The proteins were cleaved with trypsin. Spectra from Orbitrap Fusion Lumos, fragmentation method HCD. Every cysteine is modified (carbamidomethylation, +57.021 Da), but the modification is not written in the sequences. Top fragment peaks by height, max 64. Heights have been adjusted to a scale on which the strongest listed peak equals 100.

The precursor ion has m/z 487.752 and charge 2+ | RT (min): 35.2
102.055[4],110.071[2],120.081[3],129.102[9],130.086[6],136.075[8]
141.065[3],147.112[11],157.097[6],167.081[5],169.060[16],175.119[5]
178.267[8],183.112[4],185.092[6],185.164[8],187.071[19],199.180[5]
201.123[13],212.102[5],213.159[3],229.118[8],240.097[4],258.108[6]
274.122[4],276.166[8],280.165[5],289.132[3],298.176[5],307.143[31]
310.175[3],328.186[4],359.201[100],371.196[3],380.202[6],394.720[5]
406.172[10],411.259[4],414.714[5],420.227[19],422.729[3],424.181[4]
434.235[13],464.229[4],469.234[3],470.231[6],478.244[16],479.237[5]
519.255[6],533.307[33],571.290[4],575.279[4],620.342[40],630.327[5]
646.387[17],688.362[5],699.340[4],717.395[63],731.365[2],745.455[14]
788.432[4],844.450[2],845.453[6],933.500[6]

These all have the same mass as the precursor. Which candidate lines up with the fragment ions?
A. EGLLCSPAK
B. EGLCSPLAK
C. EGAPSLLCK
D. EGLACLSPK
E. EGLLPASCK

C. Matches (b and y ions) = 5 for A, 5 for B, 12 for C, 6 for D and 6 for E.

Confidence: high
What each peak is: 102.055 is a1, 129.102 is y1-H2O, 130.086 is y1-NH3, 147.112 is y1, 157.097 is int PS-CO, 167.081 is int PS-H2O, 169.060 is b2-H2O, 183.112 is int SL-H2O, 185.092 is int PS, 187.071 is b2, 201.123 is int SL, 240.097 is b3-H2O, 258.108 is b3, 274.122 is int LC, 280.165 is int PSL-H2O, 289.132 is y2-H2O, 298.176 is int PSL, 307.143 is y2, 359.201 is y6++, 394.720 is y7++, 411.259 is int PSLL, 414.714 is y8-NH3++, 420.227 is y3, 424.181 is b5-H2O, 479.237 is prec-NH3++, 533.307 is y4, 571.290 is int PSLLC, 620.342 is y5, 717.395 is y6, 788.432 is y7, 845.453 is y8
Another precursor seems to contribute: EVVIVSATR, 2+, precursor 487.29. Ions: 175.119 is y1, 229.118 is b2, 276.166 is y2, 328.186 is b3, 434.235 is y4, 646.387 is y6, 745.455 is y7